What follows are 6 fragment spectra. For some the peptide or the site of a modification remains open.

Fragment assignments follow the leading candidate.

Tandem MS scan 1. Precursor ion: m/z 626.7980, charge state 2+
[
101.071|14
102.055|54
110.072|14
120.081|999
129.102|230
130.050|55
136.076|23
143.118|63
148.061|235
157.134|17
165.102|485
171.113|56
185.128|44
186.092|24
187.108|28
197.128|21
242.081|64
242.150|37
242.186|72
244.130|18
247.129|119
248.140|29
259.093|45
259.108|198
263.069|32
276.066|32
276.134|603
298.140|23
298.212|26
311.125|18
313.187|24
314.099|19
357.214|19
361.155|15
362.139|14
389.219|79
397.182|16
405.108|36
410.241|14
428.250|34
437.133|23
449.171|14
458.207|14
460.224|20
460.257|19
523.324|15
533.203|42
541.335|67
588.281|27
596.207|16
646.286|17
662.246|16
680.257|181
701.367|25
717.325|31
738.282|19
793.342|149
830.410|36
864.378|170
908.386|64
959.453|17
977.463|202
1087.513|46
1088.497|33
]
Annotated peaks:
148.061	y1+ +E
437.133	y3+ +C[Carbamidomethyl]E
680.257	y5+ +KD
793.342	y6+ +L
864.378	y7+ +A
977.463	y8+ +L
276.134	b2+ +FQ
389.219	b3+ +L
460.257	b4+ +A
130.050	y1-H2O+
259.093	y2-H2O+
662.246	y5-H2O+
259.108	b2-NH3+
248.140	a2+
157.134	int LA-CO
185.128	int LA
242.150	int QL
242.186	int LK
244.130	int KD
276.066	int DC[Carbamidomethyl]
298.212	int LAL
313.187	int QLA
357.214	int LKD
405.108	int DC[Carbamidomethyl]E
428.250	int ALKD
533.203	int KDC[Carbamidomethyl]E
101.071	immonium Q
102.055	immonium E
120.081	immonium F
Likeliest peptide: FQLALKDC[Carbamidomethyl]EE
Reliability: 98%
Error: +0.7 ppm
Share of listed intensity explained: 67%
Order not shown by the fragments: F1-Q2, K6-D7, C8-E9

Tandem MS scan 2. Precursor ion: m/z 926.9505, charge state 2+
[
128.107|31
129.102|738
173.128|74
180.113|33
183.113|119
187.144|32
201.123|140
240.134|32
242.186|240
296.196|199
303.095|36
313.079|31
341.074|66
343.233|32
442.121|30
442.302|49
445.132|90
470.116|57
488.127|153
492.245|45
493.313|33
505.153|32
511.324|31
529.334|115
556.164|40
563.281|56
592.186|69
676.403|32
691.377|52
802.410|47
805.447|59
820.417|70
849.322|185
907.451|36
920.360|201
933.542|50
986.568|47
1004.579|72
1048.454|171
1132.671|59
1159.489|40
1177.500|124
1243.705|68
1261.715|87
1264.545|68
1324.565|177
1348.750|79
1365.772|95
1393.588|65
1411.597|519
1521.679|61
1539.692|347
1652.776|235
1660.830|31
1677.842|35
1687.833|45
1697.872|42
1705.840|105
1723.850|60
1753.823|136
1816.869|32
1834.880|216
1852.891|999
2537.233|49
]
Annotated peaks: none made
Likeliest peptide: unidentified

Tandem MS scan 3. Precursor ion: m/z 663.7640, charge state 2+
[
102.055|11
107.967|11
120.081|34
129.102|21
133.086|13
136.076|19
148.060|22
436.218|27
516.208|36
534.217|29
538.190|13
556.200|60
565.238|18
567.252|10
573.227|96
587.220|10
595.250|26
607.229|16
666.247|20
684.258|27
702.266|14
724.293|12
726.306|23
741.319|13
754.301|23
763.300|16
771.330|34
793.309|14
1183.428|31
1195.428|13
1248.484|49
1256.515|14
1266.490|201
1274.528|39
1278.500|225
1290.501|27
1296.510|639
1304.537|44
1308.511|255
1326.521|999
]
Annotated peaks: none made
Likeliest peptide: unassigned

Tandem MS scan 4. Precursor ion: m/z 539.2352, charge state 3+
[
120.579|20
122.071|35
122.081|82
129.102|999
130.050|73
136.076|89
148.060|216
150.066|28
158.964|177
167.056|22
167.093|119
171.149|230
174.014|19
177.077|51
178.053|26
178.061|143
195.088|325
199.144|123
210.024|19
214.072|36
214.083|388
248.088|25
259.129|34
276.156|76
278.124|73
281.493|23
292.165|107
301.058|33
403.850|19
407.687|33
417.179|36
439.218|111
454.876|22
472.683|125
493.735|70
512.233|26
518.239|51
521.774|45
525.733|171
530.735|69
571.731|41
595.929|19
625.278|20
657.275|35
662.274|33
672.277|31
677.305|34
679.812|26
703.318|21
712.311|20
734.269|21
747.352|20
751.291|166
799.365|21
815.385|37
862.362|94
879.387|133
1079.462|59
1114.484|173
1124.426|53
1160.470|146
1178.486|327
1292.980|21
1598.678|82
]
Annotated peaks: none made
Likeliest peptide: unidentified

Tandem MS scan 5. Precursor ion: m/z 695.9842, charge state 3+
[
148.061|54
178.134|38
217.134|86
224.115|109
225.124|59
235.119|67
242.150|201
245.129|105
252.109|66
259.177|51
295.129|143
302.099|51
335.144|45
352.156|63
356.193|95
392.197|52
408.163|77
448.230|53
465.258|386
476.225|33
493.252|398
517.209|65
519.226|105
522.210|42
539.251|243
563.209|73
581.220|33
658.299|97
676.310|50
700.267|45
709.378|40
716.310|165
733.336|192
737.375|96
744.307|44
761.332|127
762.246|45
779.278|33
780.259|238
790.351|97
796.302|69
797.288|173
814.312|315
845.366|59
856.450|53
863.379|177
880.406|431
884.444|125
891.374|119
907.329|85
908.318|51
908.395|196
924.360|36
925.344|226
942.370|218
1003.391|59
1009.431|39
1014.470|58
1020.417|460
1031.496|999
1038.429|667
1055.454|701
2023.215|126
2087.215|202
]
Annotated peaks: none made
Likeliest peptide: none found

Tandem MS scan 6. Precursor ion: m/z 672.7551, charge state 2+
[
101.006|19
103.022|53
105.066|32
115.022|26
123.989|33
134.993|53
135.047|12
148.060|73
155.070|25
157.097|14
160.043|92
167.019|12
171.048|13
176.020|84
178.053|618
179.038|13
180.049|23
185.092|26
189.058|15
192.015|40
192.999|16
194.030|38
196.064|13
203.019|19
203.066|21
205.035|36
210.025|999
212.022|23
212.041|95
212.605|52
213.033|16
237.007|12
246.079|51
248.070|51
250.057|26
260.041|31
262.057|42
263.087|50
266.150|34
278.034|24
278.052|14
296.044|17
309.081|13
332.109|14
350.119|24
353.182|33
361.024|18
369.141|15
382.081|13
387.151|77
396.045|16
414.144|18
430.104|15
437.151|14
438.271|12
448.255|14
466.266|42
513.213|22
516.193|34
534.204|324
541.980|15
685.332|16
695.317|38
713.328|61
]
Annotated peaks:
148.060	y1+ +E
263.087	y2+ +D
350.119	y3+ +S
437.151	y4+ +S
534.204	y5+ +P
248.070	b2+ +SC[Carbamidomethyl]
332.109	y3-H2O+
516.193	y5-H2O+
414.144	b4-H2O+
513.213	b5-H2O+
713.328	b7-H3PO4+
Likeliest peptide: SC[Carbamidomethyl]PSVS[Phospho]IPSSDE
Reliability: 70%
Other possibilities: SC[Carbamidomethyl]PS[Phospho]VSIPSSDE (25%)
Same sequence; the site is what is uncertain.

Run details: Sample species: Homo sapiens. The study maps phosphorylation sites on recombinant human Sgk3 kinase purified from two expression hosts, insect Sf9 cells and human HEK 293T cells, to check stimulation loop, turn motif and hydrophobic motif phosphorylation. Each purified protein was digested with GluC and analysed by LC-MS/MS. Affinity- and ion-exchange-purified Sgk3 was reduced, alkylated with iodoacetamide, digested with GluC in urea/ammonium bicarbonate, and desalted on C18 stagetips. Nano-LC on a C18 column with a 60 min gradient, then data-dependent HCD on a Q Exactive HF or HF-X. Enzyme used for proteolysis: Glu-C. The peak lists were processed by MaxQuant, which moves fragments of known charge to their 1+ m/z.